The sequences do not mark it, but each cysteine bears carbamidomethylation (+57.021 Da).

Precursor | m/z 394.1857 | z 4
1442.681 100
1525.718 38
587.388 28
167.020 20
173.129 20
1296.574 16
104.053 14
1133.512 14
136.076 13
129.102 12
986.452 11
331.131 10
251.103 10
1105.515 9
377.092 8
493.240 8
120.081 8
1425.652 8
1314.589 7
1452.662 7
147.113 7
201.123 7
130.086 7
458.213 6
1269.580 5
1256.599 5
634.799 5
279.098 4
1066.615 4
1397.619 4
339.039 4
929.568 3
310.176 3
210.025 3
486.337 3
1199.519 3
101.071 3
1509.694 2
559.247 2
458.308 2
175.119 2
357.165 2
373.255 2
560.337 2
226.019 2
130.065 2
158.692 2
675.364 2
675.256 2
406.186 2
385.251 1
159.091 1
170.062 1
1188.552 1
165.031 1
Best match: MWRDDREQFYK
Reliability: very high, 99%
PTMs: none
Chemical formula: C70H100N20O20S
Intensity explained: 42%
Source protein: Ubiquitin-conjugating enzyme E2 G2 (UBE2G2, P60604)
Position in protein: 143-153
Protein's organism: Homo sapiens
Observed mass: 1572.714 Da
Fragment assignments: imm. Q 101.071, imm. M 104.053, imm. F 120.081, y1-H2O 129.102, y1-NH3 130.086, imm. Y 136.076, y1 147.113, imm. W 159.091, y2 310.176, internal WRD 458.213, y7²⁺ 493.240, b8²⁺ 559.247, y9 1256.599, y10-NH3 1425.652, y10 1442.681

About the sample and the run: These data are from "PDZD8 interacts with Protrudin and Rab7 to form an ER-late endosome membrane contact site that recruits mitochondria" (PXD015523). The sample is from Homo sapiens. Sample details: strain: HCT116; material: cells; treatment: DSP crosslinking; extract: immunoprecipitation, on-bead tryptic digest. Protease used: trypsin. Spectrometer: Q Exactive Plus. Charge deconvolution was applied to those fragments whose charge was readable.